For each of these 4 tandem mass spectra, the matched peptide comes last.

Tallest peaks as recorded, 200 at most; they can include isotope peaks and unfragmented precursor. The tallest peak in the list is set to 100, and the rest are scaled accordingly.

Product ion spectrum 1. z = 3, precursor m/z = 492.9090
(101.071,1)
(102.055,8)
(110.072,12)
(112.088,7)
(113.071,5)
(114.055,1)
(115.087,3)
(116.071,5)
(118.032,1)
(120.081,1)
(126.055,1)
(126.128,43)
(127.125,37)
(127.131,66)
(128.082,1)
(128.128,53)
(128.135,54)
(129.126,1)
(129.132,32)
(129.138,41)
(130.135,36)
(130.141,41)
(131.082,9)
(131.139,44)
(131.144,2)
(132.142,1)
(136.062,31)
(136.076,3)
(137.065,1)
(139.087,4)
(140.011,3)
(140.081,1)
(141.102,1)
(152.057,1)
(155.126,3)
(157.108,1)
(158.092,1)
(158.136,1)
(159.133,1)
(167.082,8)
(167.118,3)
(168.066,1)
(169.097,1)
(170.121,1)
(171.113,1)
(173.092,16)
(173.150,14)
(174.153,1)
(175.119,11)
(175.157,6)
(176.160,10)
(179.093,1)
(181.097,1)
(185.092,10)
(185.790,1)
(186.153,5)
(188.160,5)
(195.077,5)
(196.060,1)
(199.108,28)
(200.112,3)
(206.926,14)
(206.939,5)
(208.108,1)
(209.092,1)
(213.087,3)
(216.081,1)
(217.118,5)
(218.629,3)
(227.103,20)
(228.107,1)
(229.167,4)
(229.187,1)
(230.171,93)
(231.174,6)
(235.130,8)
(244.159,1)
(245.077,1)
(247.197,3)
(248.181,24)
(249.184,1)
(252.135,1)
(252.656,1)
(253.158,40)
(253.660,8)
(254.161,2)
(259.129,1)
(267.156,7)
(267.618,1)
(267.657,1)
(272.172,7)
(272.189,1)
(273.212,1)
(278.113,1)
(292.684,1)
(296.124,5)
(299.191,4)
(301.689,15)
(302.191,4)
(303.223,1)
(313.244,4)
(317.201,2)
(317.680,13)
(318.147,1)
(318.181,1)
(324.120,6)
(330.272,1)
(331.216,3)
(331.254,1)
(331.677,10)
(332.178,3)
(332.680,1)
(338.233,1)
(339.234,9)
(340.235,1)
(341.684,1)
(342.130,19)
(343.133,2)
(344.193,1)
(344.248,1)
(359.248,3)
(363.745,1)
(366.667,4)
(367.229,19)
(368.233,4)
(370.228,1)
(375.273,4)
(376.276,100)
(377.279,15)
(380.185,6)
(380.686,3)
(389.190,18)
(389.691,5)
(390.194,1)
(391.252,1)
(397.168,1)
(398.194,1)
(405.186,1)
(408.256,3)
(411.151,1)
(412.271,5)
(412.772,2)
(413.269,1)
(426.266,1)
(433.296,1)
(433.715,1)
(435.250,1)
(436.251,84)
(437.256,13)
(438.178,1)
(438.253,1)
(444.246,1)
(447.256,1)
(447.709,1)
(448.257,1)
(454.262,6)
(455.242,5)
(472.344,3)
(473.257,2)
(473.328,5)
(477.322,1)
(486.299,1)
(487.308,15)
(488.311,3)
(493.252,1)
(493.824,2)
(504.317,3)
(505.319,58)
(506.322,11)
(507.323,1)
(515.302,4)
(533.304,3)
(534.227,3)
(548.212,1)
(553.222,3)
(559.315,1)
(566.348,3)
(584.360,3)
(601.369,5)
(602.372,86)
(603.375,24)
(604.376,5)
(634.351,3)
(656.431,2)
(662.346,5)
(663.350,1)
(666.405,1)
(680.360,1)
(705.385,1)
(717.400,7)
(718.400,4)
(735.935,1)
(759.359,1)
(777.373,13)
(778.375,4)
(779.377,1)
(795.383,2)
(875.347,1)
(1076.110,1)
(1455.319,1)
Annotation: 376.276 [y(1)]; 230.171 [whole tag]; 602.372 [y(3)]; 436.251 [b(2)-H3PO4]; 127.131 [tag reporter]; 505.319 [y(2)]; 128.135 [tag reporter]; 128.128 [tag reporter]; 131.139 [tag reporter]; 126.128 [tag reporter]; 130.141 [tag reporter]; 129.138 [tag reporter]; 127.125 [tag reporter]; 130.135 [tag reporter]; 129.132 [tag reporter]; 199.108 [int(PE-CO)]; 603.375 [y(3) isotope]; 227.103 [int(PE)]; 342.130 [int(PED)]; 367.229 [b(1)]; 389.190 [b(5)-H3PO4++]; 377.279 [y(1) isotope]; 487.308 [y(2)-H2O]; 301.689 [y(3)++]; 437.256 [b(2)-H3PO4 isotope]; 777.373 [b(5)-H3PO4]; 110.072 [imm H]; 506.322 [y(2) isotope]; 185.092 [int(DP-CO)]; 331.677 [b(4)-H3PO4++]; 339.234 [a(1)]; 102.055 [imm E]; 267.156 [b(3)-H3PO4++]; 717.400 [y(4)]; 324.120 [int(PED-H2O)]; 231.174 [whole tag isotope]; 389.691 [b(5)-H3PO4++ isotope]; 662.346 [b(4)-H3PO4]; 604.376 [y(3) 2nd isotope]; 302.191 [y(3)++ isotope]; 778.375 [b(5)-H3PO4 isotope]; 718.400 [y(4) isotope]; 368.233 [b(1) isotope]; 488.311 [y(2)-H2O isotope]; 218.629 [b(2)-H3PO4++]; 213.087 [int(DP)]; 332.178 [b(4)-H3PO4++ isotope]; 359.248 [y(1)-NH3]; 534.227 [b(2)]; 533.304 [b(3)-H3PO4]; 584.360 [y(3)-H2O]; 200.112 [int(PE-CO) isotope]; 131.144 [tag reporter]; 343.133 [int(PED) isotope]; 132.142 [tag reporter isotope]; 390.194 [b(5)-H3PO4++ 2nd isotope]; 209.092 [int(PE-H2O)]; 267.657 [b(3)-H3PO4++ isotope]; 332.680 [b(4)-H3PO4++ 2nd isotope]; 438.178 [b(5)++]; 663.350 [b(4)-H3PO4 isotope]; 244.159 [y(2)-H2O++]; 228.107 [int(PE) isotope]; 507.323 [y(2) 2nd isotope]; 129.126 [tag reporter]; 875.347 [b(5)]; 292.684 [y(3)-H2O++]; 438.253 [b(2)-H3PO4 2nd isotope]; 245.077 [int(ED)]; 267.618 [b(2)++]; 340.235 [a(1) isotope]; 779.377 [b(5)-H3PO4 2nd isotope]
Proposed peptides:
* (+229.16)-HS(+79.97)PEDPEK(+229.16) (prob. 99%)

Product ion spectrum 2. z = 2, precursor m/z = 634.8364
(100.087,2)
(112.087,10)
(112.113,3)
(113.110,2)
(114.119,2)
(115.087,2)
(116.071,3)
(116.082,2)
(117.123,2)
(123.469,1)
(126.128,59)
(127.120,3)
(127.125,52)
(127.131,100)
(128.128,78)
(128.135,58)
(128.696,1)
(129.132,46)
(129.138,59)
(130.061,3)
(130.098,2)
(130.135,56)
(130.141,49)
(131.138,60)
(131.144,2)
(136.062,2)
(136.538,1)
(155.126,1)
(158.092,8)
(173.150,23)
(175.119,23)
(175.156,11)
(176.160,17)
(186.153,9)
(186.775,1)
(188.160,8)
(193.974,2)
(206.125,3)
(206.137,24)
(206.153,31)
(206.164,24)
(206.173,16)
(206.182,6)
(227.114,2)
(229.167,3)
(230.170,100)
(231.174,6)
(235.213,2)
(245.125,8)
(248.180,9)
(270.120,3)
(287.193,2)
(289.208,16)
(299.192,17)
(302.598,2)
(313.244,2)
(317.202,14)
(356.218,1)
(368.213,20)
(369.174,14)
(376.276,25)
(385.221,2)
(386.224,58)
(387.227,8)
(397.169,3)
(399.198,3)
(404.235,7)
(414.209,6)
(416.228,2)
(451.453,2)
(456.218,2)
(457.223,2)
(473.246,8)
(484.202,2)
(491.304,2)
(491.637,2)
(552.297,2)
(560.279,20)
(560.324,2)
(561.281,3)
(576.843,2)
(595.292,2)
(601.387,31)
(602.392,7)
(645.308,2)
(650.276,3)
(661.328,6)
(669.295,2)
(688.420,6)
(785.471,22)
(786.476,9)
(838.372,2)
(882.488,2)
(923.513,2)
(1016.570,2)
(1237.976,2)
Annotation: 230.170 [whole tag]; 127.131 [tag reporter]; 128.128 [tag reporter]; 131.138 [tag reporter]; 126.128 [tag reporter]; 129.138 [tag reporter]; 386.224 [b(2)-H3PO4]; 128.135 [tag reporter]; 130.135 [tag reporter]; 127.125 [tag reporter]; 130.141 [tag reporter]; 129.132 [tag reporter]; 601.387 [y(3)]; 376.276 [y(1)]; 785.471 [y(5)]; 369.174 [a(1)]; 786.476 [y(5) isotope]; 387.227 [b(2)-H3PO4 isotope]; 602.392 [y(3) isotope]; 231.174 [whole tag isotope]; 688.420 [y(4)]; 397.169 [b(1)]; 650.276 [b(4)-H2O]; 127.120 [tag reporter]; 484.202 [b(2)]; 131.144 [tag reporter]
Proposed peptides:
* (+229.16)-S(+79.97)SPSPQK(+229.16) (prob. 90%)

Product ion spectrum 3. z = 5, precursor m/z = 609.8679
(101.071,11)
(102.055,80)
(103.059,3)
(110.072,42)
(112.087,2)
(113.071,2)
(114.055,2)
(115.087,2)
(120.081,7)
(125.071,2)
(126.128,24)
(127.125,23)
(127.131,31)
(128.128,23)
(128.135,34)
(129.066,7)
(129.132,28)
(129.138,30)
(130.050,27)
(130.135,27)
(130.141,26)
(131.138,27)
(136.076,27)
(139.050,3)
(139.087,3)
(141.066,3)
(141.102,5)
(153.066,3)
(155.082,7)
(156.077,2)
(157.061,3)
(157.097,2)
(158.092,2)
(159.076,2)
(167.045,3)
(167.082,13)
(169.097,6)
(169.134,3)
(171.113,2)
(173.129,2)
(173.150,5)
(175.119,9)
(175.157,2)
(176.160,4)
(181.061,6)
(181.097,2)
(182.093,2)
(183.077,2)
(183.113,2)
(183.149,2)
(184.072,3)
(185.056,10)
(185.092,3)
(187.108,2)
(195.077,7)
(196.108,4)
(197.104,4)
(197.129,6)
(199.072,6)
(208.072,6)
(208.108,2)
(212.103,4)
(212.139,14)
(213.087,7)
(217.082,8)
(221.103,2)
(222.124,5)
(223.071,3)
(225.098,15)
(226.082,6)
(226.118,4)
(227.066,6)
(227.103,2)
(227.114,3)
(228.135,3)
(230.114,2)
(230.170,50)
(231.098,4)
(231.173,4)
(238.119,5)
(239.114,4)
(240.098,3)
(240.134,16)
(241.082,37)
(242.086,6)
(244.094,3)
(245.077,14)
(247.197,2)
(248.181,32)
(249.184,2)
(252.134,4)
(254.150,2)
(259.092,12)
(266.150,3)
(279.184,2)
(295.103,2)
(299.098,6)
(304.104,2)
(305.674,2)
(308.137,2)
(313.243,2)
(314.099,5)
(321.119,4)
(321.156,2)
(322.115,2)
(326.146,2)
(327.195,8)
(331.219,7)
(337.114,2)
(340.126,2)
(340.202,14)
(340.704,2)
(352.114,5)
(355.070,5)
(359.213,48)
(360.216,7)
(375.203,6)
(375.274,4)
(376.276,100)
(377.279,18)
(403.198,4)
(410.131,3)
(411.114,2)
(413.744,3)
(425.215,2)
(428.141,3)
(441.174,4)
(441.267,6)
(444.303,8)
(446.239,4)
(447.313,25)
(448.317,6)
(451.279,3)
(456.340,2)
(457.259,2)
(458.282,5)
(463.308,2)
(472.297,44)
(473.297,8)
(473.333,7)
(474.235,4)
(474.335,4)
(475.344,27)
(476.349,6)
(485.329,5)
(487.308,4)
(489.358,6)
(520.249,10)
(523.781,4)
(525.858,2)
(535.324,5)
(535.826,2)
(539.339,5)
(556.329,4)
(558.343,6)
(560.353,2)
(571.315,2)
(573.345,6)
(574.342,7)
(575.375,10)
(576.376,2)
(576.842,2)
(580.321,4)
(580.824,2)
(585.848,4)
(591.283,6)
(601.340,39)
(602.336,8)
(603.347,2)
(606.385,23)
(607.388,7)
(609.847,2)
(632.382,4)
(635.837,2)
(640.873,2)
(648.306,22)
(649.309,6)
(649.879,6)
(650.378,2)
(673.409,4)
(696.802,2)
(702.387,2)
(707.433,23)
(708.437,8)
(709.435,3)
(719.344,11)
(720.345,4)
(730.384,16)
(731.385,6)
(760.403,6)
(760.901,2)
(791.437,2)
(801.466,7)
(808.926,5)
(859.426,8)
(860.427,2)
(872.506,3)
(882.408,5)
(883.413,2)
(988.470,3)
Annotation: 376.276 [y(1)]; 102.055 [imm E]; 230.170 [whole tag]; 359.213 [b(1)]; 472.297 [b(2)]; 110.072 [imm H]; 601.340 [b(3)]; 128.135 [tag reporter]; 127.131 [tag reporter]; 129.138 [tag reporter]; 129.132 [tag reporter]; 475.344 [y(2)]; 131.138 [tag reporter]; 130.135 [tag reporter]; 130.141 [tag reporter]; 126.128 [tag reporter]; 606.385 [y(3)]; 127.125 [tag reporter]; 128.128 [tag reporter]; 707.433 [y(4)]; 377.279 [y(1) isotope]; 730.384 [b(4)]; 444.303 [a(2)]; 602.336 [b(3) isotope]; 708.437 [y(4) isotope]; 859.426 [b(5)]; 473.297 [b(2) isotope]; 360.216 [b(1) isotope]; 607.388 [y(3) isotope]; 331.219 [a(1)]; 573.345 [a(3)]; 731.385 [b(4) isotope]; 476.349 [y(2) isotope]; 580.321 [y(8)++]; 523.781 [y(7)++]; 231.173 [whole tag isotope]; 441.174 [int(DSHT)]; 413.744 [y(5)-H2O++]; 103.059 [imm E isotope]; 988.470 [b(6)]; 709.435 [y(4) 2nd isotope]; 326.146 [int(SHT)]; 457.259 [y(6)-H2O++]; 702.387 [a(4)]; 340.126 [int(DSH)]; 322.115 [int(DSH-H2O)]; 580.824 [y(8)++ isotope]; 860.427 [b(5) isotope]; 603.347 [b(3) 2nd isotope]; 571.315 [y(8)-H2O++]; 635.837 [y(9)-H2O++]; 308.137 [int(SHT-H2O)]
Proposed peptides:
* (+229.16)-ELEEEEENS(+79.97)DEDELDSHTMVK(+229.16) (prob. 95%)

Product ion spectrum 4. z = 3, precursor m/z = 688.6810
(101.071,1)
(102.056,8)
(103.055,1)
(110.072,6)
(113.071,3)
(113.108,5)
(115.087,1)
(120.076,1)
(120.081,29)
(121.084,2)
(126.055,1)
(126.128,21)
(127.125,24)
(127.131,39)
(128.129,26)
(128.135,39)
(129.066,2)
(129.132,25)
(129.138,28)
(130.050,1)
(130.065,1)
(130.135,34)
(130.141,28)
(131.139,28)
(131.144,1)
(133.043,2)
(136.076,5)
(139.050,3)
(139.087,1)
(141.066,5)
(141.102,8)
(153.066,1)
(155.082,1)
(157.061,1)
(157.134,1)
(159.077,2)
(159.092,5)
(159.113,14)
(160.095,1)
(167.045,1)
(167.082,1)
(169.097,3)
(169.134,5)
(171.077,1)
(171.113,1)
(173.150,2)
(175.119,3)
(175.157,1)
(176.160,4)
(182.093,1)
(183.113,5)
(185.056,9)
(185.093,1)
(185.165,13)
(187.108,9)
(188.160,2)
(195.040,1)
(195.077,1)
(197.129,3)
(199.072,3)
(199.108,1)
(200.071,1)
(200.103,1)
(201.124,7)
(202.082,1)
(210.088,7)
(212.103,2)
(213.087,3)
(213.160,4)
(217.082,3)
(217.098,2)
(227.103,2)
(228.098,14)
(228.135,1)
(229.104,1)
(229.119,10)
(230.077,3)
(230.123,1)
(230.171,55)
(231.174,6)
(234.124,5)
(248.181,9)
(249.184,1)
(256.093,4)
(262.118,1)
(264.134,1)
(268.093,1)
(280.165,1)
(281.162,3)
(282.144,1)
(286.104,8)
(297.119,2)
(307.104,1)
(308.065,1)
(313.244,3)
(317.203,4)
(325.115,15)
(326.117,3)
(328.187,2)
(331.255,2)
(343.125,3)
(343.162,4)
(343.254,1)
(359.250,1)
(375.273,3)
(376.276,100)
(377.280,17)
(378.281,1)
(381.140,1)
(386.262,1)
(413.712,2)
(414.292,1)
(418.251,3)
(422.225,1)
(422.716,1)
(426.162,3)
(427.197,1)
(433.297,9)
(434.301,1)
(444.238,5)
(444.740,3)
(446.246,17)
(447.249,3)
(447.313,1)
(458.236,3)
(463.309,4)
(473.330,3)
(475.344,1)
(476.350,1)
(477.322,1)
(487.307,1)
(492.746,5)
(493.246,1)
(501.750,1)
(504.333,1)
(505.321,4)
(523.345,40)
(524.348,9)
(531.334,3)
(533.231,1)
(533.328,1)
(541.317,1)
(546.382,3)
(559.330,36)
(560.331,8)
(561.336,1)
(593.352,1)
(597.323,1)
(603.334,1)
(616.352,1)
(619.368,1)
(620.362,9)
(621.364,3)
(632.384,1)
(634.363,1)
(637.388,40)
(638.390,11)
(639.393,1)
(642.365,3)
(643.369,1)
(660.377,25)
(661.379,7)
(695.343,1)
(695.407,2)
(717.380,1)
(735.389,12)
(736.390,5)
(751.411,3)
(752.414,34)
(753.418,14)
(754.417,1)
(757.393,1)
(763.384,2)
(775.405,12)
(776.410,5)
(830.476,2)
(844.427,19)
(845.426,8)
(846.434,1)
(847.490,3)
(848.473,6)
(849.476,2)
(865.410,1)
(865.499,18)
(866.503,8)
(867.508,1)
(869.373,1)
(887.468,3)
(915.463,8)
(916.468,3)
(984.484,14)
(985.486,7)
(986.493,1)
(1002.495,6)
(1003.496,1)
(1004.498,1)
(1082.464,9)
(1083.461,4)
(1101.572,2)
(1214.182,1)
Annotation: 376.276 [y(1)]; 230.171 [whole tag]; 523.345 [y(2)]; 637.388 [y(3)]; 127.131 [tag reporter]; 128.135 [tag reporter]; 559.330 [b(3)]; 752.414 [y(4)]; 130.135 [tag reporter]; 120.081 [imm F]; 130.141 [tag reporter]; 129.138 [tag reporter]; 131.139 [tag reporter]; 128.129 [tag reporter]; 660.377 [b(4)]; 129.132 [tag reporter]; 127.125 [tag reporter]; 126.128 [tag reporter]; 844.427 [b(6)-H3PO4]; 865.499 [y(5)]; 446.246 [b(2)]; 377.280 [y(1) isotope]; 753.418 [y(4) isotope]; 159.113 [int(SV-CO)]; 185.165 [int(VL-CO)]; 775.405 [b(5)]; 735.389 [y(4)-NH3]; 638.390 [y(3) isotope]; 229.119 [int(LD)]; 1082.464 [b(8)-H2O]; 524.348 [y(2) isotope]; 187.108 [int(SV)]; 620.362 [y(3)-NH3]; 866.503 [y(5) isotope]; 560.331 [b(3) isotope]; 845.426 [b(6)-H3PO4 isotope]; 915.463 [b(7)-H3PO4]; 102.056 [imm E]; 661.379 [b(4) isotope]; 201.124 [int(LD-CO)]; 1002.495 [b(8)-H3PO4]; 231.174 [whole tag isotope]; 848.473 [y(5)-NH3]; 776.410 [b(5) isotope]; 141.066 [int(AS-H2O)]; 234.124 [int(NF-CO)]; 736.390 [y(4)-NH3 isotope]; 213.160 [int(VL)]; 317.203 [b(1)]; 343.162 [int(LDN)]; 1083.461 [b(8)-H2O isotope]; 531.334 [a(3)]; 217.082 [int(TD)]; 916.468 [b(7)-H3PO4 isotope]; 169.097 [int(SV-H2O)]; 642.365 [b(4)-H2O]; 230.077 [int(DN)]; 447.249 [b(2) isotope]; 199.072 [int(TD-H2O)]; 621.364 [y(3)-NH3 isotope]; 847.490 [y(5)-H2O]; 418.251 [a(2)]; 849.476 [y(5)-NH3 isotope]; 328.187 [int(VLD)]; 121.084 [imm F isotope]; 159.077 [int(AS)]; 1101.572 [b(9)-H3PO4]; 378.281 [y(1) 2nd isotope]; 1003.496 [b(8)-H3PO4 isotope]; 754.417 [y(4) 2nd isotope]; 757.393 [b(5)-H2O]; 131.144 [tag reporter]; 867.508 [y(5) 2nd isotope]; 632.384 [a(4)]; 865.410 [y(13)-H2O++]; 541.317 [b(3)-H2O]; 202.082 [int(DN-CO)]; 359.250 [y(1)-NH3]; 262.118 [int(NF)]; 846.434 [b(6)-H3PO4 2nd isotope]; 643.369 [b(4)-H2O isotope]; 639.393 [y(3) 2nd isotope]; 561.336 [b(3) 2nd isotope]; 230.123 [int(LD) isotope]; 1004.498 [b(8)-H3PO4 2nd isotope]
Proposed peptides:
* (+229.16)-SELTDS(+79.97)ASVLDNFK(+229.16) (prob. 95%)

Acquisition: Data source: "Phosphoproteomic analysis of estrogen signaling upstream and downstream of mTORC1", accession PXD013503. The biological source of the sample is Homo sapiens. The data come from Q Exactive.